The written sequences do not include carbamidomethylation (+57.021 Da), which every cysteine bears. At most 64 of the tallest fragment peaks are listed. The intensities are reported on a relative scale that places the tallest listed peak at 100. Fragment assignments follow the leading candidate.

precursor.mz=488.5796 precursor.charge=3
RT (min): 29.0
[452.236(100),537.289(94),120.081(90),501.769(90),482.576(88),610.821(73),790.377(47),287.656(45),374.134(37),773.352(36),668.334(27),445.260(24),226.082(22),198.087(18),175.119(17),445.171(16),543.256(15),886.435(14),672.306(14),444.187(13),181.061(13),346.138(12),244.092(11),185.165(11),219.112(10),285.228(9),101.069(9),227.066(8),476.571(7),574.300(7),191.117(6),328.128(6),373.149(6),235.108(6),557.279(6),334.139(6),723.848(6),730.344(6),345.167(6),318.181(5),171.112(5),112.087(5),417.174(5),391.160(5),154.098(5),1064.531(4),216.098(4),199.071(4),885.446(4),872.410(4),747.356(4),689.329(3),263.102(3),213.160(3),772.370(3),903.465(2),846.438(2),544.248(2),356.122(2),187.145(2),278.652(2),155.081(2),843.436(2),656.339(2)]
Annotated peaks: 175.119 [y1], 445.260 [y3], 574.300 [y4], 287.656 [y4(2+)], 689.329 [y5], 345.167 [y5(2+)], 790.377 [y6], 903.465 [y7], 452.236 [y7(2+)], 501.769 [y8(2+)], 537.289 [y9(2+)], 610.821 [y10(2+)], 668.334 [y11(2+)], 244.092 [b2], 391.160 [b3], 557.279 [y4-NH3], 278.652 [y4-H2O(2+)], 672.306 [y5-NH3], 772.370 [y6-H2O], 773.352 [y6-NH3], 885.446 [y7-H2O], 886.435 [y7-NH3], 226.082 [b2-H2O], 227.066 [b2-NH3], 373.149 [b3-H2O], 374.134 [b3-NH3], 444.187 [b4-H2O], 445.171 [b4-NH3], 543.256 [b5-H2O], 544.248 [b5-NH3], 656.339 [b6-H2O], 872.410 [b8-H2O], 101.069 [a1], 216.098 [a2], 482.576 [parent-H2O(3+)], 171.112 [internal AV], 185.165 [internal VI-CO], 191.117 [internal FA-CO], 213.160 [internal VI], 219.112 [internal FA], 235.108 [internal DF-CO], 263.102 [internal DF], 318.181 [internal FAV], 334.139 [internal DFA], 112.087 [imm. R-NH3], 120.081 [imm. F]
Proposed peptides:
1. QDFAVITDENRR: secure
PTMs: none | Molecular formula: C61H98N20O22 | Calculated monoisotopic mass: 1462.7165 Da | Precursor mass error: +0.4 ppm | Explained intensity: 90% | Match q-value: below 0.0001 | Source protein: Cystathionine beta-synthase (SMACR_05178, A0A8S8ZNP7) | Residues: 144-155 | Protein's organism: Sordaria macrospora | Neutral mass: 1462.717 Da

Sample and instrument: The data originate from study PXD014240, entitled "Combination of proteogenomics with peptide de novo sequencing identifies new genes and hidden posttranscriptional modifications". Material from Sordaria macrospora was analysed. Recorded for this sample: strain: R19027 (wild type); genotype: wild type; genome: PRJNA391581; material: mycelium; time: 7 days; medium: BMM liquid medium; method: trypsin digestion, pH 8. The protease here was trypsin.